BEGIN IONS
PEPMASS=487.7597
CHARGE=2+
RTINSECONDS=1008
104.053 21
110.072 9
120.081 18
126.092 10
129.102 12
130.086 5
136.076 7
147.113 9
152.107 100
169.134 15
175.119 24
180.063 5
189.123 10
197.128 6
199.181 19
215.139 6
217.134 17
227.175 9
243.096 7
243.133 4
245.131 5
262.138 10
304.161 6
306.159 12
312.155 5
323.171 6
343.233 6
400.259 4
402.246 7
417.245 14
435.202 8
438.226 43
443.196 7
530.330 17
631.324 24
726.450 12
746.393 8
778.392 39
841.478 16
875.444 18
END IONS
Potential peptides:
1. VPFK[Crotonyl]EMR (prob. 0.99)
PTMs: crotonylation on K4
Matched intensity: 39%
Bond coverage: 6 of 6
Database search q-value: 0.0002
Protein: Sulfate transporter CysZ (cysZ, P0A6J4)
Protein positions: 193-199
Taxon: Escherichia coli
Observed mass: 973.505 Da
Residues whose order the peaks leave open: none
Ion assignments:
175.119,y1
306.159,y2
435.202,y3
631.324,y4
778.392,y5
875.444,y6
438.226,y6++
197.128,b2
169.134,a2
104.053,Imm-M
120.081,Imm-F

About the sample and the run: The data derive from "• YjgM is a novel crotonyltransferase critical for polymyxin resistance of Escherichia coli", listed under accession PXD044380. Organism(s): Escherichia coli. Whole-cell protein digested with trypsin; crotonyl-lysine peptides enriched with anti-crotonyl resin; nanoLC on a 15 cm C18 column with a 40 min gradient; NSI Q Exactive Plus MS/MS. Conditions of this sample: material: whole-cell protein; genotype: wild type; extract: crotonyl-lysine peptide enrichment. Proteolysis: trypsin. Fragmentation was carried out by HCD.